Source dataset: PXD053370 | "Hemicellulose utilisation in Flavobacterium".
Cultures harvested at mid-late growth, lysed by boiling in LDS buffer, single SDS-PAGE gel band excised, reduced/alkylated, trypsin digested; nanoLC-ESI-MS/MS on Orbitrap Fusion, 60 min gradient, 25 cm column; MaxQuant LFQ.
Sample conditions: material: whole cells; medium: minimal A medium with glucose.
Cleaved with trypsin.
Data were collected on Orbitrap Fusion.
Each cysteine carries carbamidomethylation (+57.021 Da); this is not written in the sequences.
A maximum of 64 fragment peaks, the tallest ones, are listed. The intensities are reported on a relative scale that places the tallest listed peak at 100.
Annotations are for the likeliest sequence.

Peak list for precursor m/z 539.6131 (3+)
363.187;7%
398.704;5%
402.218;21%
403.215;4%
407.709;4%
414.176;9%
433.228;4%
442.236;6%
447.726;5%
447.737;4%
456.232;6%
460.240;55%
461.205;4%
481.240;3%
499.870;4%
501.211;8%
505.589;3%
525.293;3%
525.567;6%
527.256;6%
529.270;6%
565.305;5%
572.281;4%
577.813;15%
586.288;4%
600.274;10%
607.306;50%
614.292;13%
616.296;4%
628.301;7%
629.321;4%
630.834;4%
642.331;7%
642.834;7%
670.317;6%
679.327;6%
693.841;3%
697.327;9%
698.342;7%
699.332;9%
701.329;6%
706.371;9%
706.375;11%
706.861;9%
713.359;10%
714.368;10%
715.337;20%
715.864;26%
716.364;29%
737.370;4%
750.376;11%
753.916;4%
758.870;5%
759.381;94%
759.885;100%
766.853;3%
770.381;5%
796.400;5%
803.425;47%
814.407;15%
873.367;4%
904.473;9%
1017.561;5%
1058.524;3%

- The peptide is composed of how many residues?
  14 amino acid residues.

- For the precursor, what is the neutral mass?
  Mass (neutral) 1615.817 Da, computed as (m/z − 1.00728) × 3.

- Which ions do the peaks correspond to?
  363.187 = y3 +SEK; 460.240 = y4 +P; 607.306 = y5 +F; 706.375 = y6 +V; 803.425 = y7 +P; 402.218 = y7^2; 904.473 = y8 +T; 1017.561 = y9 +L; 577.813 = y10^2 +H; 642.331 = y11^2 +E; 715.864 = y12^2 +F; 759.381 = y13^2 +S; 600.274 = b5; 713.359 = b6 +L; 814.407 = b7 +T; 407.709 = b7^2; 456.232 = b8^2 +P; 706.861 = y12-18^2; 750.376 = y13-18^2; 796.400 = b7-18; 398.704 = b7-18^2; 572.281 = a5; 414.176 = internal FEH; 481.240 = internal EHLT; 501.211 = internal SFEH; 527.256 = internal FEHL; 642.834 = y11^2+i; 716.364 = y12^2+i; 759.885 = y13^2+i

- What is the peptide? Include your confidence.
  VSFEHLTPVFPSEK
Confidence: confident, 99%